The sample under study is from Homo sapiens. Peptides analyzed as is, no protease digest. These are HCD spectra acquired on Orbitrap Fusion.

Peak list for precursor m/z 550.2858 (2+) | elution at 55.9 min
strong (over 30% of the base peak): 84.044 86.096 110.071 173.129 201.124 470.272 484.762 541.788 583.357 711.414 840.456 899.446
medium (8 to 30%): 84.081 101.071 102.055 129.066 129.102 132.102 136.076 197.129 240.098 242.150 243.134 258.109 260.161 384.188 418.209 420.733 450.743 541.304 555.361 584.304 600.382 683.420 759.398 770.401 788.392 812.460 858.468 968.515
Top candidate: SLESVSLHEV, 90%
Calculated monoisotopic mass: 1098.5557 Da
Matched intensity: 38%
Bonds covered: 4 of 9
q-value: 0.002
Protein: PR domain zinc finger protein 4 (PRDM4, Q9UKN5)
Position in protein: 311-320
Taxon: Homo sapiens
Marked peaks: 84.044 immonium E-H2O; 86.096 immonium L/I; 102.055 immonium E; 110.071 immonium H; 173.129 a2; 201.124 b2; 384.188 y3; 584.304 y5; 770.401 y7; 899.446 y8
Likely also present: RLAELQEQL (2+, m/z 550.31): 132.102 y1; 260.161 y2; 470.272 b4; 583.357 b5; 711.414 b6; 840.456 b7; 968.515 b8